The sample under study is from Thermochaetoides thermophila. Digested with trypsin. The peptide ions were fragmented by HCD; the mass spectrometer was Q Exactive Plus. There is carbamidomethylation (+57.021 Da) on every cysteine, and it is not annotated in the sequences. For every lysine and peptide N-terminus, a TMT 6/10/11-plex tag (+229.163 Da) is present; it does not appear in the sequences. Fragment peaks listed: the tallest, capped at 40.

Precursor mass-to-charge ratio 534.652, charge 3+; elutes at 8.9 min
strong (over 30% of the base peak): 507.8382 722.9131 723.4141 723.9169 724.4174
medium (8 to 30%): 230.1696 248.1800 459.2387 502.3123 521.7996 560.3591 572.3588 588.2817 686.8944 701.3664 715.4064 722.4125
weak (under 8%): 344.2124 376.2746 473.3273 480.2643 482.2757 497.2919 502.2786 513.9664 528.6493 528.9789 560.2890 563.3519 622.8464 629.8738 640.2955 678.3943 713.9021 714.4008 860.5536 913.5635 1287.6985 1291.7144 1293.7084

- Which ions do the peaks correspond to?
  376.2746: y1 +K; 560.3591: y3 +PS; 507.8382: y5^2+ +PK; 572.3588: y6^2+ +E; 629.8738: y7^2+ +D; 344.2124: b1 +N; 459.2387: b2 +D; 588.2817: b3 +E; 521.7996: b5^2+ +PK; 563.3519: y6-H2O^2+; 560.2890: a3; 528.6493: precursor-H2O^3+; 528.9789: precursor-NH3^3+; 230.1696: tag ion

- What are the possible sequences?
  NDEPKPSK - high, 99%

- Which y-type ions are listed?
  y1, y3, y5, y6 and y7.